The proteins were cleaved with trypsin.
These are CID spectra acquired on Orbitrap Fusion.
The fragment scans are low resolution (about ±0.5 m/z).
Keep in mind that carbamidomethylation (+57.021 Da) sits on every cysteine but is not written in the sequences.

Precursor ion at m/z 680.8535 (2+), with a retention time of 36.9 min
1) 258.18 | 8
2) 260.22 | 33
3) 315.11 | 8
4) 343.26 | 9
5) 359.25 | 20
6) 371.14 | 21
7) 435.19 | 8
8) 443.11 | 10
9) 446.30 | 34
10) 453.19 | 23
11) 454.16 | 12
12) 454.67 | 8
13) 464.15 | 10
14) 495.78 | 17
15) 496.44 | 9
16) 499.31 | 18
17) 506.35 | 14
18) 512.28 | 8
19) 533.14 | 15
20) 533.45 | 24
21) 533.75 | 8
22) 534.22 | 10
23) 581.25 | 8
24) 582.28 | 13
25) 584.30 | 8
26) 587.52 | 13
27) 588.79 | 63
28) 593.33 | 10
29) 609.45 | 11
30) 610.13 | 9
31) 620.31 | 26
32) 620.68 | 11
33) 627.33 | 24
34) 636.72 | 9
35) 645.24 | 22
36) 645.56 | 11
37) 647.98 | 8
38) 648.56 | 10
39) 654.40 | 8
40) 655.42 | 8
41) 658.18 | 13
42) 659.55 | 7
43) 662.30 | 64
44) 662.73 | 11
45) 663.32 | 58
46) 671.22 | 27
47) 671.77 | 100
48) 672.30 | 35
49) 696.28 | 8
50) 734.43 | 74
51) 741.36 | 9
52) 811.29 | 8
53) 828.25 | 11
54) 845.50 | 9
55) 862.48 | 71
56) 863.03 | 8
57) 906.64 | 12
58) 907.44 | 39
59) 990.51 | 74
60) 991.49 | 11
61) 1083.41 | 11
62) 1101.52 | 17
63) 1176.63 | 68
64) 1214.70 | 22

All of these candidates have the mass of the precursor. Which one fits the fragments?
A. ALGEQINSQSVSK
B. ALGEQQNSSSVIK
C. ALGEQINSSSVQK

The peptide is ALGEQQNSSSVIK (B). Number of matched b and y ions: 9 for A, 19 for B and 9 for C.

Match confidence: very high
Annotated peaks:
| m/z | ion |
|---|---|
| 260.22 | y2 |
| 343.26 | a4 |
| 359.25 | y3 |
| 371.14 | b4 |
| 446.30 | y4 |
| 495.78 | y9^2+ |
| 499.31 | b5 |
| 533.45 | y5 |
| 588.79 | y11^2+ |
| 620.31 | y6 |
| 627.33 | b6 |
| 645.56 | y12^2+ |
| 671.77 | prec-H2O^2+ |
| 734.43 | y7 |
| 741.36 | b7 |
| 811.29 | b8-NH3 |
| 862.48 | y8 |
| 990.51 | y9 |
| 991.49 | y9 13C |
| 1101.52 | b11 |
| 1176.63 | y11 |
| 1214.70 | b12 |